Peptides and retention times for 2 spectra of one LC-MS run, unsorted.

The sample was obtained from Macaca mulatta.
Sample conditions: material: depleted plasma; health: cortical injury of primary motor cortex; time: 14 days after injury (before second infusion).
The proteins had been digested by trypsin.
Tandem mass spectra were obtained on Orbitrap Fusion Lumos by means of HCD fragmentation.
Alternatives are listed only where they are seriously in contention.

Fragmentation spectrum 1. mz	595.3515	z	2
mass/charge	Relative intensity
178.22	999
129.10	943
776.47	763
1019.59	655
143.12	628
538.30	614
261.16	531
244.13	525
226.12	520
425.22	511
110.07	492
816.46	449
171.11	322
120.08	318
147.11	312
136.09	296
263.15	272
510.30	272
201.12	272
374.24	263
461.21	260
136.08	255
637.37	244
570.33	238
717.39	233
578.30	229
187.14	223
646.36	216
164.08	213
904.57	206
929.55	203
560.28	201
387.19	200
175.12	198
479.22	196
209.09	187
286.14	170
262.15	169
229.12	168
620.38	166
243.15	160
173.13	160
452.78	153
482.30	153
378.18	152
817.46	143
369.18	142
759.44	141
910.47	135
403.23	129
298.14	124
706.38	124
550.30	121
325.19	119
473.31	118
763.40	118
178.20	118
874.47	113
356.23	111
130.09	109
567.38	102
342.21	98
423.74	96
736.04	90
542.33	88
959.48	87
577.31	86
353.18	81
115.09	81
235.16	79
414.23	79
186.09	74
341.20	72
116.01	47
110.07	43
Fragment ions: y1 (147.11) | y2 (261.16) | y3 (374.24) | y4 (473.31) | y5 (620.38) | y7 (776.47) | y8 (904.57) | y8^2+ (452.78) | y9 (1019.59) | y9^2+ (510.30) | b2 (171.11) | b3 (286.14) | b4 (414.23) | b6 (570.33) | b7 (717.39) | b8 (816.46) | b9 (929.55) | y1-H2O (129.10) | y1-NH3 (130.09) | y2-H2O (243.15) | y2-NH3 (244.13) | y3-H2O (356.23) | y7-NH3 (759.44) | a2 (143.12) | a6 (542.33) | int. GVFV (403.23) | immonium F (120.08)
Matches:
#1 AVDKGVFVLNK	99%
Retention time: 97.2 min

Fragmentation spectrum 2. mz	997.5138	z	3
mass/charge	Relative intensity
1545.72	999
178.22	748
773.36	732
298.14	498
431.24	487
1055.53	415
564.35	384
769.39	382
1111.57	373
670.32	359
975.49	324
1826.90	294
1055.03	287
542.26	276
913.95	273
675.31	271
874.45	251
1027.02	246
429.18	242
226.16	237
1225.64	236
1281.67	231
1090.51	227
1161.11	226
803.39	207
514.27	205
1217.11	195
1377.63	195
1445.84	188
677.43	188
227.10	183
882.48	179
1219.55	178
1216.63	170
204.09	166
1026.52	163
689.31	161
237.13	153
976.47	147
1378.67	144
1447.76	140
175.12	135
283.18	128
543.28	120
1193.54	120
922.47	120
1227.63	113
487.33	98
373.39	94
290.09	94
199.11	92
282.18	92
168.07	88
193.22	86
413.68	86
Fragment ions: y1 (175.12) | y4 (431.24) | y6 (675.31) | y7 (803.39) | y8 (874.45) | y9 (975.49) | y10 (1090.51) | y11 (1219.55) | y13 (1377.63) | y13^2+ (689.31) | y15 (1545.72) | y15^2+ (773.36) | y18 (1826.90) | y18^2+ (913.95) | y20^2+ (1026.52) | y21^2+ (1055.03) | y22^2+ (1111.57) | y23^2+ (1161.11) | y25^2+ (1281.67) | b2 (227.10) | b3 (298.14) | b4 (429.18) | b5 (542.26) | b6 (670.32) | b7 (769.39) | b8 (882.48) | b14 (1445.84) | y24-NH3^2+ (1216.63) | b9-NH3 (922.47) | a2 (199.11) | a5 (514.27) | int. PK (226.16) | int. PAL (282.18) | int. GPK (283.18) | y20^2+ iso1 (1027.02) | y21^2+ iso1 (1055.53)
Matches:
#1 PEAMLQVLGPKPALPAGTEDTAKEDAANR	99%
Retention time: 95.3 min